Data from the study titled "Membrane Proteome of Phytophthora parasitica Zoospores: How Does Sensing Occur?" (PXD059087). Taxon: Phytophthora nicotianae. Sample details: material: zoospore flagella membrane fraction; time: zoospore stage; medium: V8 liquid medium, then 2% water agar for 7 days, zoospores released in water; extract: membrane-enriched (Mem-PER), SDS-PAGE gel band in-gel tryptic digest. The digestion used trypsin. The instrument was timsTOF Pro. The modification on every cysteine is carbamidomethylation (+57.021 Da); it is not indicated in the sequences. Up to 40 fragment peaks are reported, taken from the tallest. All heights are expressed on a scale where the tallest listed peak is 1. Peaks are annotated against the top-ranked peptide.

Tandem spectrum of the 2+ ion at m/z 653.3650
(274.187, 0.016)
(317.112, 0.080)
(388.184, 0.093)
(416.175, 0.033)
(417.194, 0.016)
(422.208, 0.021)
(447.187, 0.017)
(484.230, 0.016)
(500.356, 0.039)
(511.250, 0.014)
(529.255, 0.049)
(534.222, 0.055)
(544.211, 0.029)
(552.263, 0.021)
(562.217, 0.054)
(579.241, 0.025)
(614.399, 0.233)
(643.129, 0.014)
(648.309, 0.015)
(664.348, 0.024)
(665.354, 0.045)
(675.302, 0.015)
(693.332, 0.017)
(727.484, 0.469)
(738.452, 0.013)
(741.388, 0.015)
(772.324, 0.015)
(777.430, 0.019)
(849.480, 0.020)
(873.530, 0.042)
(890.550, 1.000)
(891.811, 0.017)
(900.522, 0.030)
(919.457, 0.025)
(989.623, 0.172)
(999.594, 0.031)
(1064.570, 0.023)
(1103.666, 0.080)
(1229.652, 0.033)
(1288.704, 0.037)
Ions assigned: y2 +VR at 274.187, y4 +LL at 500.356, y5 +N at 614.399, y6 +L at 727.484, y7 +Y at 890.550, y8 +V at 989.623, y9 +N at 1103.666, b3 +SDN at 317.112, b4 +V at 416.175, b5 +Y at 579.241, b8 +LNL at 919.457, y7-NH3 at 873.530, b5-NH3 at 562.217, b6-NH3 at 675.302, a4 at 388.184
Suggested sequence: SDNVYLNLLVR 0.99
Mods: none; Chemical formula: C58H96N16O18; Monoisotopic mass: 1304.7089 Da; Neutral mass: 1304.715 Da